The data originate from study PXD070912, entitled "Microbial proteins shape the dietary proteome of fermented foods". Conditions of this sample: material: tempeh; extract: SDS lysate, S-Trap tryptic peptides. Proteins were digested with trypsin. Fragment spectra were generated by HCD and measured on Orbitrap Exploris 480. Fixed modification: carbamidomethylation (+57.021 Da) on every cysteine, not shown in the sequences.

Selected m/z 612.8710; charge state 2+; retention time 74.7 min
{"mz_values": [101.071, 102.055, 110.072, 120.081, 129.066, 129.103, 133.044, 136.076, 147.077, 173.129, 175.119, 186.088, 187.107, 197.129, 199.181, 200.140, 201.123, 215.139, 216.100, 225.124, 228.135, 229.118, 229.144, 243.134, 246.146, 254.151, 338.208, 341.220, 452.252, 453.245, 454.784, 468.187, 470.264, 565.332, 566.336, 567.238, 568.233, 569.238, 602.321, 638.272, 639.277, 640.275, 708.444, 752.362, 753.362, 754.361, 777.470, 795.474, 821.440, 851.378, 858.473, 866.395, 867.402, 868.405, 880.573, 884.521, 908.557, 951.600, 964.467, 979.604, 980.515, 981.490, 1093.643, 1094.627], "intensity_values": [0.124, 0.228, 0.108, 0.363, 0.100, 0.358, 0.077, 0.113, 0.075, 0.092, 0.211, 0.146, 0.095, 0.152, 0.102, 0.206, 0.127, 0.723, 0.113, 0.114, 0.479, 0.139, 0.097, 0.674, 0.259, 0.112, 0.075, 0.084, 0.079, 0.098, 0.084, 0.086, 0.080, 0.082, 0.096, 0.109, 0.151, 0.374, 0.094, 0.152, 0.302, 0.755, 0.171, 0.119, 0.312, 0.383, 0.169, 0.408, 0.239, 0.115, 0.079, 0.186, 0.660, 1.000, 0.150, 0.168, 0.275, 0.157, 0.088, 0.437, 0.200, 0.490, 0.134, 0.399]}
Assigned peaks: {"246.146": "y2", "708.444": "b6", "795.474": "b7", "908.557": "b8", "454.784": "b8++", "979.604": "b9", "1093.643": "b10", "228.135": "y2-H2O", "229.118": "y2-NH3", "1094.627": "y10-NH3", "777.470": "b7-H2O", "199.181": "a2", "951.600": "a9", "102.055": "E immonium"}
Potential peptides:
- ILREPVSIANI (firm, 99%)
Chemical formula: C55H97N15O16
Monoisotopic mass: 1223.7238 Da
Explained intensity: 24%
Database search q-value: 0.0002
Residues whose order the peaks leave open: I1-V6